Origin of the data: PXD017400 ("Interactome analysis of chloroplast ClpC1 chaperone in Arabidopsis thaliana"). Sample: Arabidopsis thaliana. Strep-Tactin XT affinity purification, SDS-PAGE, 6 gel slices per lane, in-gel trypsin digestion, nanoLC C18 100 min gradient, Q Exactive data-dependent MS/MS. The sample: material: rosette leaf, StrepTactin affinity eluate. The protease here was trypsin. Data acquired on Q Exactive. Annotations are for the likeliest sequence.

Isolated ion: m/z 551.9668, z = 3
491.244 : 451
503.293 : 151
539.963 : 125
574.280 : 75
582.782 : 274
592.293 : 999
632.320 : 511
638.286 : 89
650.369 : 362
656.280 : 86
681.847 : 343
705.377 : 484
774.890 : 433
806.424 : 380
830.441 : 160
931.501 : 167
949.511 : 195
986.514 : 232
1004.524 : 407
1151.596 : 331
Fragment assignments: {"491.244": "y4", "592.293": "y5 +T", "705.377": "y6 +L", "806.424": "y7 +T", "1004.524": "y9 +PT", "1151.596": "y10 +F", "503.293": "b4", "650.369": "b5 +F", "949.511": "b8 +PTT", "574.280": "y5-H2O", "986.514": "y9-H2O", "931.501": "b8-H2O", "681.847": "b12-NH3^2+"}
Call: FNIKFPTTLTSEQK
Posterior probability: 90%
Calculated mass: 1652.8774 Da
Intensity explained: 73%
Cleavages seen: 6 of 13
Observed mass: 1652.879 Da
Stretches of unproven order: F1-K4, P6-T7, S11-K14